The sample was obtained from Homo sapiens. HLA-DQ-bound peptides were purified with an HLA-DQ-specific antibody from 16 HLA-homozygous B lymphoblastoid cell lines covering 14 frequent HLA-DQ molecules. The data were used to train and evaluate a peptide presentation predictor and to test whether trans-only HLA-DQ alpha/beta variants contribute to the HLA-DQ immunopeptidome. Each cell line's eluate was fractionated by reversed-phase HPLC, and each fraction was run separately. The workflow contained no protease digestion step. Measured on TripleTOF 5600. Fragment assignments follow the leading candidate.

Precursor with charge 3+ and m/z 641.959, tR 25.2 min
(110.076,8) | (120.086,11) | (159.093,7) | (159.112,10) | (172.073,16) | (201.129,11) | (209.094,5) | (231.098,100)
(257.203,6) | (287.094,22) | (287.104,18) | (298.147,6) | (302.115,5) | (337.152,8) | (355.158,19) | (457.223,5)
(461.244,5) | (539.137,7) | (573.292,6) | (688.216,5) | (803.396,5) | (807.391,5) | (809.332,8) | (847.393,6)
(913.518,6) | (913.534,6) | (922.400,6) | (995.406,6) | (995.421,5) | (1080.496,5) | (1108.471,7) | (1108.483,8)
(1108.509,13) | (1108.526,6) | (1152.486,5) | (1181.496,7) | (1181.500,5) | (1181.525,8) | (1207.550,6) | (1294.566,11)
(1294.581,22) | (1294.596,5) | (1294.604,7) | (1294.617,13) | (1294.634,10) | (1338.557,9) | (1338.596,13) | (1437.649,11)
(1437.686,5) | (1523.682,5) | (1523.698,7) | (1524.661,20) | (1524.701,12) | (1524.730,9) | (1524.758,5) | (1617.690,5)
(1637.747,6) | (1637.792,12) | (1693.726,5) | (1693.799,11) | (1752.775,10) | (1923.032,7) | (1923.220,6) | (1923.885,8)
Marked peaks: 159.093 imm(W); 172.073 b2; 231.098 y2; 287.094 b3; 803.396 y7; 847.393 b15++; 1152.486 y10; 1338.596 y11; 1437.649 y12; 1523.682 b13; 1524.701 y13; 1637.792 y14; 1693.799 b15; 1752.775 y15; 1923.885 p
Best match: GNDLSVWDYAHQHGIPD, probability 99%
Molecular formula: C85H118N24O28
Explained intensity: 38%
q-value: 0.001
Neutral mass: 1922.855 Da
Residues whose order the peaks leave open: G1-N2, D8-A10, H11-H13, G14-I15, P16-D17